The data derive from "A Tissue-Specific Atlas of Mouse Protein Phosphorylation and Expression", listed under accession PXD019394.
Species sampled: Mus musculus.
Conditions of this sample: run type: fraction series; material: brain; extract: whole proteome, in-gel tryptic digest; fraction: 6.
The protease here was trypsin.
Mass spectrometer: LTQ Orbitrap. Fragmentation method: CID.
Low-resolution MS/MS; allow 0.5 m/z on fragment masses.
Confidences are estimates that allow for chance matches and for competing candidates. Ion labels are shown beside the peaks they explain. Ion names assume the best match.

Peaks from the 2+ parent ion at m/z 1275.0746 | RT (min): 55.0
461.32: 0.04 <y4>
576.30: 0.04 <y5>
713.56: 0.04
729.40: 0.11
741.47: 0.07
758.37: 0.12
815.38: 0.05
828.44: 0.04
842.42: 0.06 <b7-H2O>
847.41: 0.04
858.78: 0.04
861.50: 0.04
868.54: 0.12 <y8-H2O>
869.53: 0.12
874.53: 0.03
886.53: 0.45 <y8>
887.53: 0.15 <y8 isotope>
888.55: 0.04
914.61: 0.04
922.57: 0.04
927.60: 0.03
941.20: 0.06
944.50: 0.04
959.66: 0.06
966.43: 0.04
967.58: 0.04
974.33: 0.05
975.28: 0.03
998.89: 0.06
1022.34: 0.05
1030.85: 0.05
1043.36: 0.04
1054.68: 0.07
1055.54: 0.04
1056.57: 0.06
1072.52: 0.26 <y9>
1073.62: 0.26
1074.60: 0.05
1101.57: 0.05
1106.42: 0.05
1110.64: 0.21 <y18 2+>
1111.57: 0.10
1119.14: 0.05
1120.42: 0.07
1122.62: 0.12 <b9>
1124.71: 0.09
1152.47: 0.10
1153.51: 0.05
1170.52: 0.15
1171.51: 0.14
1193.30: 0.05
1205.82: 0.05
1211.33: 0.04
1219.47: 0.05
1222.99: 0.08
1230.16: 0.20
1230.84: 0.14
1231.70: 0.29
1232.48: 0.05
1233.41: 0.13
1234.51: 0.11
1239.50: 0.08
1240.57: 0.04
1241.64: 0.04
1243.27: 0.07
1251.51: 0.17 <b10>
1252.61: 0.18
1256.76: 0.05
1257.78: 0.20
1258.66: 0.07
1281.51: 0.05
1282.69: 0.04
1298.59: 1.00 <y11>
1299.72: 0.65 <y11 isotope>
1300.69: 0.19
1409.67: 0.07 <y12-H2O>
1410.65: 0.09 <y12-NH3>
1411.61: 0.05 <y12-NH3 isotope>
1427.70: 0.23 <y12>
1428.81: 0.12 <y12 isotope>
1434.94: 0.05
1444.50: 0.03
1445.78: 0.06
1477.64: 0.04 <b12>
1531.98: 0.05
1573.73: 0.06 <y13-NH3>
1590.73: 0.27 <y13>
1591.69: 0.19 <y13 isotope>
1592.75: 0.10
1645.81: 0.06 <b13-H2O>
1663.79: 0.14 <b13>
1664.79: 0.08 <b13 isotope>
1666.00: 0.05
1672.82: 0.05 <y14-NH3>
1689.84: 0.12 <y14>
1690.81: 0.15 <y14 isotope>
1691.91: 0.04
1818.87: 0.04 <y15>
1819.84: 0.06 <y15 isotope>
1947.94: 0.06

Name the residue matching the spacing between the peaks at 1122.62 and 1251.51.
The spacing of 128.89 matches glutamate (E), whose residue mass is 129.04.

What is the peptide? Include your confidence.
1) LSEC[Carbamidomethyl]LQEVYEPEWPGRDEANK [good, 90%]